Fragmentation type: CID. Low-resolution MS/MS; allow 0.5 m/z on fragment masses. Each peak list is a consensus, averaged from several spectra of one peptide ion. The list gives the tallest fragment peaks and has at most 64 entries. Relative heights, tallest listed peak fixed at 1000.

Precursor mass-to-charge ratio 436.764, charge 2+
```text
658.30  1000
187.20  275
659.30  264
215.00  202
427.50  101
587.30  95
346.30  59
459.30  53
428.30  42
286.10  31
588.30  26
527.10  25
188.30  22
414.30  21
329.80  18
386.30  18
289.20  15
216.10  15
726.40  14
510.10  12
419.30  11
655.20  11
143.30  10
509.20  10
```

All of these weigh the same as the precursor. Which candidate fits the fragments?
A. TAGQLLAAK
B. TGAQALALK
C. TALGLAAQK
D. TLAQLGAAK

Option D. Ion matches (b and y): 4 for A, 2 for B, 6 for C and 13 for D.

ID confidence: 99%
Identified fragments:
658.30 y7+
187.20 a2+
659.30 y7+ isotope
215.00 b2+
427.50 precursor-H2O++
587.30 y6+
346.30 y4+
459.30 y5+
286.10 b3+
588.30 y6+ isotope
527.10 b5+
414.30 b4+
726.40 b8+